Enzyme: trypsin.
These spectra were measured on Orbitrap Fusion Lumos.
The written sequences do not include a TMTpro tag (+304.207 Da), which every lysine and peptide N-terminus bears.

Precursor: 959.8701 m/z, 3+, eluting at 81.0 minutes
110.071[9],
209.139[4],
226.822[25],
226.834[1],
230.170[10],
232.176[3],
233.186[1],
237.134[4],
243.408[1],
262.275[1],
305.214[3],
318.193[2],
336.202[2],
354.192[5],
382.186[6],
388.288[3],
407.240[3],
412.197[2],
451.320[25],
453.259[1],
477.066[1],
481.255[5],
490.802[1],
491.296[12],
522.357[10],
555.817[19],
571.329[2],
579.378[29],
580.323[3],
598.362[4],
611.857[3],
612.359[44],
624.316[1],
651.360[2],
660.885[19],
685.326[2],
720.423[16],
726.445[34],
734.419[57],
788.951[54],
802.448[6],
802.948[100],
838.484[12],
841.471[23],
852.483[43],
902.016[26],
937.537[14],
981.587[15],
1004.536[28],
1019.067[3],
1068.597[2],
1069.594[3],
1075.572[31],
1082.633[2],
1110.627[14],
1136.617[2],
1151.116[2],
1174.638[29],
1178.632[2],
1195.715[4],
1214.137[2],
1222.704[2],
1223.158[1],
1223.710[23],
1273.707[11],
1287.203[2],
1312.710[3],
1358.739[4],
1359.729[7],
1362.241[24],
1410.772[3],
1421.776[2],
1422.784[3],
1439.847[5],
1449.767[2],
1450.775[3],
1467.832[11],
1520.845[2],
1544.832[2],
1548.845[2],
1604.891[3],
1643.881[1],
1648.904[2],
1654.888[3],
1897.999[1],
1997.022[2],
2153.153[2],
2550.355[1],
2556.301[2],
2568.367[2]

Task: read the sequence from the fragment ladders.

The neutral mass of the precursor (m/z 959.8701, 3+) is 2876.588 Da.

y ions, from the C-terminus, starting at water plus a proton (19.018):
y1 451.320: +432.302 = K(+304.21)
y2 522.357: +71.037 = A
y3 579.378: +57.021 = G
y4 726.445: +147.067 = F
y5 841.471: +115.026 = D
y6 1004.536: +163.065 = Y
y7 1075.572: +71.036 = A
y8 1174.638: +99.066 = V
y9 1273.707: +99.069 = V
y10 1410.772: +137.065 = H
y12 1654.888: +244.116 = maybe F + P, or L/I + M; order not shown
Interval from the last y ion to the full peptide (MH+): 1222.71 = a gap that this step does not resolve

We read the b series from the N-terminus, starting from a proton (1.007):
b? 981.587: +980.580 = a gap that this step does not resolve
b? 1110.627: +129.040 = E
b? 1223.710: +113.083 = L/I
b? 1467.832: +244.122 = maybe F + P, or L/I + M; order not shown
b? 1604.891: +137.059 = H

The steps fix (980.580 Da)EL(244.122 Da)HVVAYDFGAK, where a mass stands for residues that they leave open. Any L could be I.

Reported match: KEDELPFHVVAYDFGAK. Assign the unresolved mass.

The gap of 980.580 is (+304.21)-K(+304.21)ED, calculated 980.579.
The gap of 244.122 is PF, calculated 244.121.
The peptide's calculated mass is 2876.589 Da.

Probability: 99%
Peaks accounted for: 110.071 [Imm-H], 209.139 [internal HV-CO], 237.134 [internal HV], 305.214 [tag ion], 336.202 [internal HVV], 382.186 [internal PFH], 407.240 [internal HVVA], 451.320 [y1], 481.255 [internal PFHV], 491.296 [b3²⁺], 522.357 [y2], 555.817 [b4²⁺], 579.378 [y3], 580.323 [internal PFHVV], 612.359 [b5²⁺], 651.360 [internal PFHVVA], 660.885 [b6²⁺], 726.445 [y4], 734.419 [b7²⁺], 802.948 [b8²⁺], 841.471 [y5], 852.483 [b9²⁺], 902.016 [b10²⁺], 937.537 [b11²⁺], 981.587 [b3], 1004.536 [y6], 1019.067 [b12²⁺], 1075.572 [y7], 1082.633 [a4], 1110.627 [b4], 1174.638 [y8], 1178.632 [b15²⁺], 1195.715 [a5], 1214.137 [b16²⁺], 1223.710 [b5], 1273.707 [y9], 1410.772 [y10], 1467.832 [b7], 1604.891 [b8], 1654.888 [y12]